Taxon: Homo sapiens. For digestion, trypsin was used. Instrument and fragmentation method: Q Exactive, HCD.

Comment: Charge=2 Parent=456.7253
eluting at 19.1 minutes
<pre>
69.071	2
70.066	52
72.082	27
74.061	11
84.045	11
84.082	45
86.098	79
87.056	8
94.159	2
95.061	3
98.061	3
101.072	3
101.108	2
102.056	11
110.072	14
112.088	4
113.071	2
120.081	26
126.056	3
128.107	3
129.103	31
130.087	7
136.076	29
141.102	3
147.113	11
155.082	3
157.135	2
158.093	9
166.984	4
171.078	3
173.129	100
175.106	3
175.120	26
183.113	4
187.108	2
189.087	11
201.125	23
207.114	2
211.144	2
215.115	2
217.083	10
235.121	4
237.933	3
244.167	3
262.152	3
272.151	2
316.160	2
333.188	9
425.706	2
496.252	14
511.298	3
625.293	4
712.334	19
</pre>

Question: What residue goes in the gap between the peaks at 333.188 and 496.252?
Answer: That is a gap of 163.064, so it matches tyrosine (Y) (residue mass 163.063).

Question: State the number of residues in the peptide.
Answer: The peptide is 8 residues long.

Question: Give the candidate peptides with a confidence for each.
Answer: {"SLSEYASR": 0.99}

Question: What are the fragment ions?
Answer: y1+ at 175.12, y2+ at 262.15, y3+ at 333.19, y4+ at 496.25, y5+ at 625.29, y6+ at 712.33, b2+ at 201.13, y1-NH3+ at 158.09, y3-NH3+ at 316.16, b2-H2O+ at 183.11, a2+ at 173.13, internal SE-CO at 189.09, internal SE at 217.08, E-H2O immonium at 84.05, L/I immonium at 86.10, E immonium at 102.06, R-NH3 immonium at 112.09, Y immonium at 136.08

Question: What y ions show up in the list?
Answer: y1, y2, y3, y4, y5 and y6.

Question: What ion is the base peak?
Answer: m/z 173.129: a2+, the first 2 residues (SL), charge 1+, minus CO.